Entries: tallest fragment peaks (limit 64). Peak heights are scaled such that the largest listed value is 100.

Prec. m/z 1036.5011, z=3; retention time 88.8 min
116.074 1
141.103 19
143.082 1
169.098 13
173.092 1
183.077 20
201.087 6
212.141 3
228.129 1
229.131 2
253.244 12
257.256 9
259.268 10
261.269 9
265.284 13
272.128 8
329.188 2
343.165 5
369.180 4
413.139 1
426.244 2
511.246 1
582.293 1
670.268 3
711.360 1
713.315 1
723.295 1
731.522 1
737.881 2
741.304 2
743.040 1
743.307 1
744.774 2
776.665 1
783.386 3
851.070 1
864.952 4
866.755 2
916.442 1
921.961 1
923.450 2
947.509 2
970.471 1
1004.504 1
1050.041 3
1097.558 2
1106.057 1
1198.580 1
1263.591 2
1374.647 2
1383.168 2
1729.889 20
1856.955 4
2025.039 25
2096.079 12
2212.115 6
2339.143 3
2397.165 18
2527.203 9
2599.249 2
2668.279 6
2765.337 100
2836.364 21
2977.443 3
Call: [+42.0106]-SAAAPAAEGEDAPAQPASEK[+304.2071]EPEMPGPR (confidence 0.99)
Precursor mass error: -0.7 ppm
Backbone bonds with an ion: 16 of 27
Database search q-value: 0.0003
Observed mass: 3106.481 Da
Order not fixed by the main ion series: S1-A2, G9-E10, P13-A14, P16-E21, P22-M24, P27-R28
Interpreted peaks:
ion	m/z
internal-AP-CO	141.103
internal-AA	143.082
internal-AP	169.098
a2	173.092
b2-H2O	183.077
b2	201.087
b3	272.128
y3	329.188
b4	343.165
internal-PAAE	369.180
y4	426.244
b6	511.246
b7	582.293
y7	783.386
y13²⁺	864.952
y16-NH3²⁺	1004.504
y18-NH3²⁺	1097.558
y18²⁺	1106.057
y21²⁺	1263.591
y24-NH3²⁺	1374.647
y24²⁺	1383.168
y14	1856.955
y16	2025.039
y17	2096.079
y20	2397.165
y23	2668.279
y24	2765.337
b26	2836.364

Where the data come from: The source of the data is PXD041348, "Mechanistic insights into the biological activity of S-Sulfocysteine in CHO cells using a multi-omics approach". Species of origin: Cricetulus griseus. Conditions of this sample: run type: fraction series; strain: CHO-K1 GS; material: cells; extract: tryptic peptides, high pH reversed-phase fraction; fraction: fraction 1. Digestion of the proteins employed trypsin. MS/MS acquired on timsTOF Pro.